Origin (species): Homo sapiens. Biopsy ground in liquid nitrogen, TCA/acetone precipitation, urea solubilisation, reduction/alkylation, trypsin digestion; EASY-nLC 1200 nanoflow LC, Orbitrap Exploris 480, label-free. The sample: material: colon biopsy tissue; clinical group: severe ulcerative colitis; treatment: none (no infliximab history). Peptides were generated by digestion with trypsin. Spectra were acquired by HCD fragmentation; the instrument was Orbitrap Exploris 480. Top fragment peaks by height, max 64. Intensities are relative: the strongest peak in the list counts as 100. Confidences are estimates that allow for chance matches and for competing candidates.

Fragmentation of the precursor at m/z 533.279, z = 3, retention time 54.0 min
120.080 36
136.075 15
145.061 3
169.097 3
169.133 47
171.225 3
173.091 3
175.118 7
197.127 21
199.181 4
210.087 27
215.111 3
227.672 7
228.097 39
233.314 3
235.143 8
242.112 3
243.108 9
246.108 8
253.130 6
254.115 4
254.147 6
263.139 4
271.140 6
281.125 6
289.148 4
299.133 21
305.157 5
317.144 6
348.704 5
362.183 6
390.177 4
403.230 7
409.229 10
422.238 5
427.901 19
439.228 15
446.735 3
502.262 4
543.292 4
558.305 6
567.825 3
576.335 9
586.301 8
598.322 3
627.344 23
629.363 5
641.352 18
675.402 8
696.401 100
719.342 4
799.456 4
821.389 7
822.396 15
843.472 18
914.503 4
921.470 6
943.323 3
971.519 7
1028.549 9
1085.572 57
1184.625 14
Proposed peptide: GSTAPVGGGAFPT[Dehydrated]IVER (prob. 85%)
Formula: C71H112N20O22 | Monoisotopic mass: 1596.8260 Da | Source protein: Protein disulfide-isomerase A6 (PDIA6, Q15084) | Precursor neutral mass: 1596.815 Da | Stretches of unproven order: G1-S2, P12-I14, V15-E16
Ion assignments: 175.118 y1 | 403.230 y3 | 696.401 y6 | 348.704 y6++ | 843.472 y7 | 422.238 y7++ | 914.503 y8 | 971.519 y9 | 1028.549 y10 | 1085.572 y11 | 543.292 y11++ | 1184.625 y12 | 641.352 y13++ | 145.061 b2 | 246.108 b3 | 317.144 b4 | 228.097 b3-H2O | 299.133 b4-H2O | 289.148 a4 | 169.097 int(AP) | 169.133 int(PV-CO) | 173.091 int(TA) | 197.127 int(PV) | 243.108 int(GGGA) | 254.147 int(PVG) | 271.140 int(VGGG) | 439.228 int(PVGGGA) | 120.080 imm(F)